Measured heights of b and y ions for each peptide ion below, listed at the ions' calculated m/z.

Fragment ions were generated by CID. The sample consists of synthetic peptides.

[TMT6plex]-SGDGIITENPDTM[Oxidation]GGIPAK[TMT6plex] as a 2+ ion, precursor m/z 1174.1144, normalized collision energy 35
376.276 15 y1
489.251 58 b3
544.366 100 y3
546.272 12 b4
659.356 19 b5
771.493 15 y6
772.440 27 b6
873.488 8 b7
1002.531 31 b8
1019.576 38 y8
1116.573 42 b9
1134.603 12 y9
1213.626 4 b10
1231.655 27 y10
1328.653 54 b11
1345.698 19 y11
1474.741 4 y12
1575.789 19 y13
1576.736 15 b13
1688.873 8 y14
1690.779 4 b15
1803.863 58 b16
1858.978 31 y16

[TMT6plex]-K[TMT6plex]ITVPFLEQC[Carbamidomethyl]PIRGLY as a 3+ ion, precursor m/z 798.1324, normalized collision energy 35
294.218 10 b1(2+)
350.760 16 b2(2+)
401.284 85 b3(2+)
450.818 78 b4(2+)
499.344 12 b5(2+)
503.761 3 y8(2+)
508.288 18 y4
572.878 78 b6(2+)
587.428 12 b1
621.372 4 y5
624.824 3 y10(2+)
629.420 63 b7(2+)
693.942 100 b8(2+)
698.358 3 y11(2+)
700.512 75 b2
718.425 67 y6
746.884 40 y12(2+)
757.971 63 b9(2+)
801.560 13 b3
837.986 33 b10(2+)
846.943 3 y14(2+)
878.455 54 y7
886.513 1 b11(2+)
900.628 73 b4
943.055 69 b12(2+)
1006.514 40 y8
1021.105 12 b13(2+)
1049.616 18 b14(2+)
1106.158 22 b15(2+)
1135.556 43 y9
1144.749 9 b6
1248.641 21 y10
1257.833 6 b7
1386.876 7 b8
1395.709 7 y11
1492.762 54 y12
1591.830 4 y13
1692.878 3 y14

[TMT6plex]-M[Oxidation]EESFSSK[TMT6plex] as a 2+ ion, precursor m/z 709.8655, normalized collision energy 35
376.276 23 y1
377.206 15 b1
463.308 25 y2
506.248 30 b2
550.340 43 y3
635.291 100 b3
697.408 31 y4
722.323 5 b4
784.440 82 y5
869.391 21 b5
913.483 72 y6
956.423 16 b6
1042.525 50 y7
1043.455 24 b7

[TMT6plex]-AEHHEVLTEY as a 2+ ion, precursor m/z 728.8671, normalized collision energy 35
311.124 2 y2
412.171 4 y3
417.209 46 b5(2+)
430.250 9 b2
466.743 83 b6(2+)
514.246 3 y8(2+)
523.285 50 b7(2+)
525.255 4 y4
567.309 18 b3
573.809 18 b8(2+)
624.324 15 y5
638.330 100 b9(2+)
704.368 13 b4
833.410 21 b5
890.425 6 y7
932.479 27 b6
1027.484 4 y8
1045.563 19 b7

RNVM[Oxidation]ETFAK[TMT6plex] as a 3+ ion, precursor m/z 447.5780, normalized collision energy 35
224.160 5 y2(2+)
297.694 23 y3(2+)
323.652 2 b5(2+)
348.218 3 y4(2+)
370.220 2 b3
374.176 49 b6(2+)
376.276 77 y1
412.739 7 y5(2+)
447.313 2 y2
483.229 100 b8(2+)
517.255 3 b4
592.813 2 y8(2+)
594.381 28 y3
646.298 5 b5
747.345 20 b6
894.414 3 b7

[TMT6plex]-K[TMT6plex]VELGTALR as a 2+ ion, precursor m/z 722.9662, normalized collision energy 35
230.648 10 y4(2+)
288.203 1 y2
359.240 4 y3
429.756 2 y8(2+)
460.288 7 y4
464.815 4 b4(2+)
493.326 3 b5(2+)
517.309 10 y5
543.850 21 b6(2+)
579.368 82 b7(2+)
587.428 42 b1
630.393 100 y6
635.910 53 b8(2+)
686.497 19 b2
759.436 18 y7
815.539 81 b3
858.504 38 y8
928.623 11 b4
985.645 9 b5
1086.692 7 b6
1157.729 20 b7
1270.813 48 b8

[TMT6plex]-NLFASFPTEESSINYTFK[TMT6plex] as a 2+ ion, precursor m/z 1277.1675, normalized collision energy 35
376.276 10 y1
457.297 25 b2
523.344 12 y2
604.366 45 b3
624.392 16 y3
659.348 1 y9(2+)
675.403 39 b4
762.435 46 b5
774.393 2 y11(2+)
787.455 16 y4
822.920 3 y12(2+)
896.454 2 y13(2+)
901.498 31 y5
909.503 40 b6
939.970 4 y14(2+)
975.488 6 y15(2+)
1006.556 4 b7
1014.582 12 y6
1049.023 5 y16(2+)
1101.614 14 y7
1105.565 13 y17(2+)
1107.604 13 b8
1188.646 27 y8
1236.646 29 b9
1317.689 17 y9
1365.689 13 b10
1446.731 9 y10
1452.721 5 b11
1539.753 6 b12
1547.779 6 y11
1644.832 100 y12
1652.837 8 b13
1766.880 7 b14
1791.900 17 y13
1878.932 17 y14
1929.943 4 b15
1949.969 13 y15

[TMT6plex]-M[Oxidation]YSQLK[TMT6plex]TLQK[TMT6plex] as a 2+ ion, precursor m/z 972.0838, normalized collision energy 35
376.276 72 y1
377.206 20 b1
504.334 36 y2
538.366 3 y5(2+)
540.269 11 b2
594.908 8 y6(2+)
613.354 3 b6(2+)
617.418 41 y3
627.301 6 b3
658.937 24 y7(2+)
663.878 4 b7(2+)
702.453 16 y8(2+)
718.466 71 y4
720.420 8 b8(2+)
755.360 19 b4
784.450 100 b9(2+)
868.444 23 b5
1075.724 57 y5
1188.808 40 y6
1225.702 35 b6
1316.867 17 y7
1326.749 10 b7
1403.899 28 y8
1439.833 27 b8
1566.962 40 y9
1567.892 40 b9

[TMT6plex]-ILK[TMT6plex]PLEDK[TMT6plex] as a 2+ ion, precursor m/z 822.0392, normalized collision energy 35
343.254 14 b1
376.276 81 y1
456.338 12 b2
491.303 19 y2
512.370 2 b5(2+)
576.891 6 b6(2+)
594.374 12 y6(2+)
620.345 8 y3
634.405 46 b7(2+)
650.916 23 y7(2+)
733.429 4 y4
830.482 81 y5
910.649 1 b4
1023.733 6 b5
1152.776 19 b6
1187.740 19 y6
1267.803 100 b7
1300.824 25 y7

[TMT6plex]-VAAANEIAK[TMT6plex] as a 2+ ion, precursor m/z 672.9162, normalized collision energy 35
329.239 60 b1
345.223 7 y4(2+)
376.276 85 y1
400.276 54 b2
402.245 4 y5(2+)
437.763 6 y6(2+)
447.313 69 y2
471.313 54 b3
473.282 22 y7(2+)
508.801 4 y8(2+)
542.350 34 b4
560.397 61 y3
656.393 76 b5
689.440 33 y4
785.435 61 b6
803.482 33 y5
874.520 61 y6
898.520 43 b7
945.557 60 y7
969.557 36 b8
1016.594 100 y8

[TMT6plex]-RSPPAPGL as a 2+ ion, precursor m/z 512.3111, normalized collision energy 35
189.123 3 y2
286.176 91 y3
334.208 20 b4(2+)
357.213 4 y4
369.727 61 b5(2+)
386.271 20 b1
418.253 32 b6(2+)
446.764 46 b7(2+)
454.266 4 y5
473.303 26 b2
551.319 97 y6
638.351 4 y7
667.409 4 b4
738.446 100 b5
892.520 3 b7